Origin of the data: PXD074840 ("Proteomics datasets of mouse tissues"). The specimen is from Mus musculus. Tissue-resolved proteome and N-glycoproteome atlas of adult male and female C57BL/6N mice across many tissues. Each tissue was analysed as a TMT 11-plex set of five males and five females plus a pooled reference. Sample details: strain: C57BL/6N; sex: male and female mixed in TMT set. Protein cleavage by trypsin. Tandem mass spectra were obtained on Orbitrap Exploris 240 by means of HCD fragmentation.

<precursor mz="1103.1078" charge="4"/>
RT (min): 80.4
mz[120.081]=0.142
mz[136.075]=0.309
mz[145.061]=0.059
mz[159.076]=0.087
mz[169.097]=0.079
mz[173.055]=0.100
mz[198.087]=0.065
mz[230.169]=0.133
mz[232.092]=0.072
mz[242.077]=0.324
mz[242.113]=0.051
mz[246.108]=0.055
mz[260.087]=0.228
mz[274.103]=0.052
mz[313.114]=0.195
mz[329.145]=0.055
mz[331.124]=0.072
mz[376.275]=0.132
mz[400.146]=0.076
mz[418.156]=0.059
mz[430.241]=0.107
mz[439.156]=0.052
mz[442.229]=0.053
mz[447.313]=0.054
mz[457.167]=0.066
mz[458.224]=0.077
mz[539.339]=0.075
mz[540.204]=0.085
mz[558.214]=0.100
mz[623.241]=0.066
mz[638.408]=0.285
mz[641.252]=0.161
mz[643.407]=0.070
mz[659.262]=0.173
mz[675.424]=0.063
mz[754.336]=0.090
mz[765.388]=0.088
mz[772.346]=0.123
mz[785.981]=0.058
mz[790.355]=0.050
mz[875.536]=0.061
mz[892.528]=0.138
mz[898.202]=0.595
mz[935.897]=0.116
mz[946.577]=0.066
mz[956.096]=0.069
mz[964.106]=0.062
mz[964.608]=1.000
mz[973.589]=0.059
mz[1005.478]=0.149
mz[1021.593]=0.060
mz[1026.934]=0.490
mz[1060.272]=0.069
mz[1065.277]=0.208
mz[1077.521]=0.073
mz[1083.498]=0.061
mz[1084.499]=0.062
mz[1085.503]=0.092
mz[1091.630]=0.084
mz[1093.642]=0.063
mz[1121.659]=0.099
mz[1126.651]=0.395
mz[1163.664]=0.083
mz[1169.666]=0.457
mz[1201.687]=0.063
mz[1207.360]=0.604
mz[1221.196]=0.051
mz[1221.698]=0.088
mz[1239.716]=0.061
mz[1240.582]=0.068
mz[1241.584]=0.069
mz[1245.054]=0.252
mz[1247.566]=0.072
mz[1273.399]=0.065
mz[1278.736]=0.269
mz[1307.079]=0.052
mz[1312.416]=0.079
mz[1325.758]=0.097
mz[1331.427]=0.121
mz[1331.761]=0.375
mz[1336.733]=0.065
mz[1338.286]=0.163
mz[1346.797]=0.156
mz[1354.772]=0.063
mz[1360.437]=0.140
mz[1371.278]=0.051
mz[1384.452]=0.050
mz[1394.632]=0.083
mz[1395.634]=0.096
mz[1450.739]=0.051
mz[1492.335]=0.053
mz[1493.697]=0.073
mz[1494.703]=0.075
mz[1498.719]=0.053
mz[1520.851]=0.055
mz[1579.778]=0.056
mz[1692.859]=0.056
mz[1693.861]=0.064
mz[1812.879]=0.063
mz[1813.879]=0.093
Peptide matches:
  DGSASGTTLLEALDC(cam)ILPPTRPTDK(tmt)PLRLPLQDVYK(tmt)	0.99
Elemental formula: C190[13C]8H328N48[15N]2O60S | Matched intensity: 67% | Bond coverage: 21 of 35 | From protein: Elongation factor 1-alpha 1 (Eef1a1, P10126) | Location: 220-255 | Stretches of unproven order: D1-G2, A12-L13, P18-D24, P26-L29, P30-D33
Interpreted peaks:
  376.275 y1
  539.339 y2
  638.408 y3
  1091.630 y7
  785.981 y11++
  964.608 y12++
  643.407 y12+++
  1346.797 y19++
  898.202 y19+++
  935.897 y20+++
  973.589 y21+++
  1026.934 y22+++
  1065.277 y23+++
  1126.651 y25+++
  1169.666 y26+++
  1207.360 y27+++
  1245.054 y28+++
  1278.736 y29+++
  1312.416 y30+++
  1331.427 y31+++
  1360.437 y32+++
  173.055 b2
  260.087 b3
  331.124 b4
  418.156 b5
  790.355 b9
  956.096 y12-NH3++
  1338.286 y19-NH3++
  242.077 b3-H2O
  313.114 b4-H2O
  400.146 b5-H2O
  457.167 b6-H2O
  558.214 b7-H2O
  659.262 b8-H2O
  772.346 b9-H2O
  1085.503 b12-H2O
  145.061 a2
  232.092 a3
  159.076 int(SA)
  246.108 int(SAS)
  136.075 immonium Y
  230.169 tag ion
  1331.761 y31+++ isotope